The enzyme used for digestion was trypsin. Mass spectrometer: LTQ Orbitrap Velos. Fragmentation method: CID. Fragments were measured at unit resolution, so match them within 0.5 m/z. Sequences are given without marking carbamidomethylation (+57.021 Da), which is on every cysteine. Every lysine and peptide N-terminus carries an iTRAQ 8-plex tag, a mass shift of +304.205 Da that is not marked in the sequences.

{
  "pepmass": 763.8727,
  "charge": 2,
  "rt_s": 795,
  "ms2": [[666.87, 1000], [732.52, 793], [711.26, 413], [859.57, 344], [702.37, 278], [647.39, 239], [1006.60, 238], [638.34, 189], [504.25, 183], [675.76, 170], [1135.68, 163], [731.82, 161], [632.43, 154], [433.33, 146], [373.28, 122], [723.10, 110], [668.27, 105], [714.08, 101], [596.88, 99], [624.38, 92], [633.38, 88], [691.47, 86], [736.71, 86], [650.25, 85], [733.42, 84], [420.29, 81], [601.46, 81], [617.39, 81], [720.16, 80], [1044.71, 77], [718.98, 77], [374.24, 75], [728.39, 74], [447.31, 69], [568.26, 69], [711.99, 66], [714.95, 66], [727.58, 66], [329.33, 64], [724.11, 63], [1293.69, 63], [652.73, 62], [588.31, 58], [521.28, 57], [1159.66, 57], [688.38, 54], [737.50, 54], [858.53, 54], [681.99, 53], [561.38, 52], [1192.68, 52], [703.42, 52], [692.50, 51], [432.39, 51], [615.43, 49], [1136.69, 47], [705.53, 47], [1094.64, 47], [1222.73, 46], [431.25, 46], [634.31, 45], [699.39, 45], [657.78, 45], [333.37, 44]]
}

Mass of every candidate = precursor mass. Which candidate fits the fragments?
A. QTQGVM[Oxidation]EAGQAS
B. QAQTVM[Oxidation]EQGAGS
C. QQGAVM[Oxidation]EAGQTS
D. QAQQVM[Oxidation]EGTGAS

Answer: D
The b and y ions that match come to 4 for A, 6 for B, 5 for C and 11 for D.

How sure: 99%
Fragment ions: 521.28 (y6), 668.27 (y7), 1094.64 (y11), 433.33 (b1), 504.25 (b2), 632.43 (b3), 859.57 (b5), 1006.60 (b6), 1135.68 (b7), 1192.68 (b8), 1293.69 (b9), 650.25 (y7-H2O), 615.43 (b3-NH3), 732.52 (a4), 1136.69 (b7 M+1)